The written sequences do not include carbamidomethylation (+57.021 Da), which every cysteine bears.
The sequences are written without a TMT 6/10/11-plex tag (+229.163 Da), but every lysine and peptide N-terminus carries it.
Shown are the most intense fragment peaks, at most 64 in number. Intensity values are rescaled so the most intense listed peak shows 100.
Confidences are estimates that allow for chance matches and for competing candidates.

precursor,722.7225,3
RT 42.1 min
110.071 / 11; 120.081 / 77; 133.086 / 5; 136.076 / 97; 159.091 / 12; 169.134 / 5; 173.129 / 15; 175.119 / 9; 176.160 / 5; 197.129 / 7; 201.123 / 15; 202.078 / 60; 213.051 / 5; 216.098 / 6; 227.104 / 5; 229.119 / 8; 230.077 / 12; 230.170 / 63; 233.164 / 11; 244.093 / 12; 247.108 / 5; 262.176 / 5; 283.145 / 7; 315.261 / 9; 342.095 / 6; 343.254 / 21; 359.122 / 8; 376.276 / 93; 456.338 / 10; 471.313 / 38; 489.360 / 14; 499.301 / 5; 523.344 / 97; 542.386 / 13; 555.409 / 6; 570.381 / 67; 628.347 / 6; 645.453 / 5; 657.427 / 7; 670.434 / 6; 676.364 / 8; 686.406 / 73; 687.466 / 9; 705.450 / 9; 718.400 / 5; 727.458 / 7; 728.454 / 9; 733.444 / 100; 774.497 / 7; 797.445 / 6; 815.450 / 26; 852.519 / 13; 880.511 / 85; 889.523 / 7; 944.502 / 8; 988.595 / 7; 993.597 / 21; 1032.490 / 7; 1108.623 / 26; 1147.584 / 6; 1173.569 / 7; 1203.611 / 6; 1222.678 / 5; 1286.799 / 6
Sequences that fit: {"LQVYFIDNEEYFK": "secure, 99%"}
PTMs: only the fixed ones
Monoisotopic mass: 2165.1451 Da
Error: +0.3 ppm
Intensity explained: 76%
Precursor neutral mass: 2165.146 Da
Annotation: y1 376.28 | y2 523.34 | y2^2+ 262.18 | y3 686.41 | y4 815.45 | y7 1173.57 | b1 343.25 | b2 471.31 | b3 570.38 | b4 733.44 | b5 880.51 | b6 993.60 | b7 1108.62 | b8 1222.68 | y4-18 797.45 | a1 315.26 | a3 542.39 | a4 705.45 | a5 852.52 | int. ID-28 201.12 | int. NE-28 216.10 | int. ID 229.12 | int. DN 230.08 | int. NE 244.09 | int. DNE 359.12 | Imm-F 120.08 | Imm-Y 136.08 | cleaved tag 230.17

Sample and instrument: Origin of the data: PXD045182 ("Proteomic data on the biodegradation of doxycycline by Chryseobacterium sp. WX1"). The sample was prepared from Chryseobacterium sp. P567. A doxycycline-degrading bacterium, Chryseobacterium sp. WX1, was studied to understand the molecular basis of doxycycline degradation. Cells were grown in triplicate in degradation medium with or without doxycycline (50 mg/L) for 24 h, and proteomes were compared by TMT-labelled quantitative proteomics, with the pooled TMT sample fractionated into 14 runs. The sample: strain: WX1; material: cells; time: 24 h; medium: doxycycline degradation medium. Digestion: trypsin. Spectra were recorded on Orbitrap Exploris 480 using HCD fragmentation.